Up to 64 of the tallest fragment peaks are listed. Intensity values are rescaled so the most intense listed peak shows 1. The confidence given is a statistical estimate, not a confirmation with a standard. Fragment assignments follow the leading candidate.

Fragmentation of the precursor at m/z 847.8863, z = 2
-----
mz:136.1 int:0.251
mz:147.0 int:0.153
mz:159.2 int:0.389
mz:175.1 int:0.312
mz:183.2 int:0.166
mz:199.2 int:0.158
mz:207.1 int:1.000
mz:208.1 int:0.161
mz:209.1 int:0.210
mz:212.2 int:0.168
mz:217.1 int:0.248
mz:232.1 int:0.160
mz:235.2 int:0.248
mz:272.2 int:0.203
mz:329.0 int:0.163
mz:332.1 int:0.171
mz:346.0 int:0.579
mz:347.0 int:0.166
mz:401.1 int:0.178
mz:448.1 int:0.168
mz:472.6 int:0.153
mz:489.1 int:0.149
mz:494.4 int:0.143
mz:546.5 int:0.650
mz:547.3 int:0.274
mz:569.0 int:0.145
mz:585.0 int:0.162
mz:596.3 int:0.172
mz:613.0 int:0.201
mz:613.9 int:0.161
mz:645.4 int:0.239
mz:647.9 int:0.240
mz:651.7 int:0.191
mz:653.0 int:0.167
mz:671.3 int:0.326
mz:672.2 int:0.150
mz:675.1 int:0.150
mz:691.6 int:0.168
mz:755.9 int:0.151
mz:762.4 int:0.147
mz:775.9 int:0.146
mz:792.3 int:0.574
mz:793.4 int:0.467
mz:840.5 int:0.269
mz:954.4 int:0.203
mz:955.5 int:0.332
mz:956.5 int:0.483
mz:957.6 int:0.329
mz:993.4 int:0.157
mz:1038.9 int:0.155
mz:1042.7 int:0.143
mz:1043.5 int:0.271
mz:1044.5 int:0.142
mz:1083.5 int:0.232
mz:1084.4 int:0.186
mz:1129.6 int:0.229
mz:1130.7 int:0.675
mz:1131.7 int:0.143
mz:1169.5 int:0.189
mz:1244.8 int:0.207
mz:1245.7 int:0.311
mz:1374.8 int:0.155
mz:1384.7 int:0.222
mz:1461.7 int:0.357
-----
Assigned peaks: 136.1 is immonium Y, 175.1 is y1, 207.1 is a2, 217.1 is b2-H2O, 235.2 is b2, 272.2 is y2-NH3, 346.0 is y3, 546.5 is y5, 547.3 is y5 M+1, 645.4 is y6, 792.3 is y7, 955.5 is y8, 1129.6 is y10
Candidate peptides:
1) SFSEDSSYFVTVGNR (prob. 99%)
Precursor error: -0.2 ppm; Bond coverage: 8 of 14; Specificity: one end was not made by the enzyme; Stretches of unproven order: S1-F2, S3-D5, T11-V12, G13-N14

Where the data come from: Species: Homo sapiens. Sample details: strain: U2OS; material: whole cell extract; treatment: paclitaxel (mitotic arrest); dose: 1 µg/ml; time: 18 h; extract: anti-GFP affinity purification, on-bead digest. Digest: trypsin. Measured on Orbitrap Fusion. Fragment masses are of low resolution, good to about 0.5 m/z.